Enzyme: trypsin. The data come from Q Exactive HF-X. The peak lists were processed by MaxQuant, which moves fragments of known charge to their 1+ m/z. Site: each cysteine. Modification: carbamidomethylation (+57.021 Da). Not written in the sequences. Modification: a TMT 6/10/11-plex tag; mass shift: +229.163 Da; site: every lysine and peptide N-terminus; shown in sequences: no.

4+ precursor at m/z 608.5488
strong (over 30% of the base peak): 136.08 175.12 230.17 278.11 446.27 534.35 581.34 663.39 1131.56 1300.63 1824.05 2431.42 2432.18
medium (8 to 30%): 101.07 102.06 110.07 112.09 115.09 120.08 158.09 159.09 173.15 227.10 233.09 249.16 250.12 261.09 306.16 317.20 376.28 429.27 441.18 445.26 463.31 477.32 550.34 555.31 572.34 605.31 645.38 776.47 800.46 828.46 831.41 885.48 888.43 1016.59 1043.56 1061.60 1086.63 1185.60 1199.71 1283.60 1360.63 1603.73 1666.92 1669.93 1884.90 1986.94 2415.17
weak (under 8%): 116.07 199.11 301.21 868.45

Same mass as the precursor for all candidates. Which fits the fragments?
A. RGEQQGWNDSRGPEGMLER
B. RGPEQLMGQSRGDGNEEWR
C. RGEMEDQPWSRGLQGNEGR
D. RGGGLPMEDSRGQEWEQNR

Best fit: A
Matches among the b and y ions: 12 for A, 1 for B, 2 for C and 1 for D.

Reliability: 99%
Annotated peaks: 1131.56 = y10; 230.17 = tag ion; 175.12 = y1; 1300.63 = b9; 159.09 = immonium W; 888.43 = y8; 605.31 = y5; 1185.60 = b8; 102.06 = immonium E; 572.34 = b3; 158.09 = y1-NH3; 885.48 = b6; 1603.73 = y14; 1360.63 = y12; 555.31 = b3-NH3; 101.07 = immonium Q; 112.09 = immonium R-NH3; 828.46 = b5; 831.41 = y7; 1283.60 = b9-NH3; 800.46 = a5; 868.45 = b6-NH3